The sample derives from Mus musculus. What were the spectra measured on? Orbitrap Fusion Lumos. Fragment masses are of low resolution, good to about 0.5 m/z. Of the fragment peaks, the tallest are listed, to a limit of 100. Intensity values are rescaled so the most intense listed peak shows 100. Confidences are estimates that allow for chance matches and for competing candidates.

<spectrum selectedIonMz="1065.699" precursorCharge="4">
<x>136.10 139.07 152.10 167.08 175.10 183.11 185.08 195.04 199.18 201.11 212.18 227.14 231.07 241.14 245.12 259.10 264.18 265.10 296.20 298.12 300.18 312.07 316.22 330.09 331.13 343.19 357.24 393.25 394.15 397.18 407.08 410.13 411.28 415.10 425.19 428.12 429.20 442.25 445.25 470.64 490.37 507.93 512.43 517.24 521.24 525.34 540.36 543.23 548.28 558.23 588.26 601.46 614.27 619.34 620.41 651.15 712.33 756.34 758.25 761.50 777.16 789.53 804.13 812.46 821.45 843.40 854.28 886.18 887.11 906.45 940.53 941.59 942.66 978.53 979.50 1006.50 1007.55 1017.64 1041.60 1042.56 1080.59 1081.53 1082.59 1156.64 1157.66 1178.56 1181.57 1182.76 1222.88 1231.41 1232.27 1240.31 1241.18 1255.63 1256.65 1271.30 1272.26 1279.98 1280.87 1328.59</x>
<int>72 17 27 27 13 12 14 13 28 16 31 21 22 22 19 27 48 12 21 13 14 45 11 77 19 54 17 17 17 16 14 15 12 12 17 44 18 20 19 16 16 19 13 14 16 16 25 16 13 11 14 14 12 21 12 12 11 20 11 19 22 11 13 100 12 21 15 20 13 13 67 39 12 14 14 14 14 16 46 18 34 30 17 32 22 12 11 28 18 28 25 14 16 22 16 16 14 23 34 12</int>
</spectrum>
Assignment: EEALDEAEEPES[Phospho]PPPPPRS[Phospho]PS[Phospho]PEPTVVDTPSHASQSAR (more likely than not, 80%); else EEALDEAEEPES[Phospho]PPPPPRSPS[Phospho]PEPT[Phospho]VVDTPSHASQSAR (less likely, 10%); else EEALDEAEEPES[Phospho]PPPPPRS[Phospho]PSPEPT[Phospho]VVDTPSHASQSAR (less likely, 10%)
These differ only in where the modification sits.
Protein match: Arginine-glutamic acid dipeptide repeats protein (Rere, Q80TZ9)
Protein positions: 1087-1124
Taxon: Mus musculus
Observed mass: 4258.767 Da
Matched peaks, assuming the first: 175.10 = y1, 548.28 = y5, 619.34 = y6, 756.34 = y7, 843.40 = y8, 940.53 = y9, 1156.64 = y11, 1255.63 = y12, 1280.87 = y23 2+, 259.10 = b2, 330.09 = b3, 558.23 = b5, 316.22 = y3-NH3, 241.14 = b2-H2O, 1241.18 = b22-H3PO4 2+, 941.59 = y9 13C, 1157.66 = y11 13C, 1256.65 = y12 13C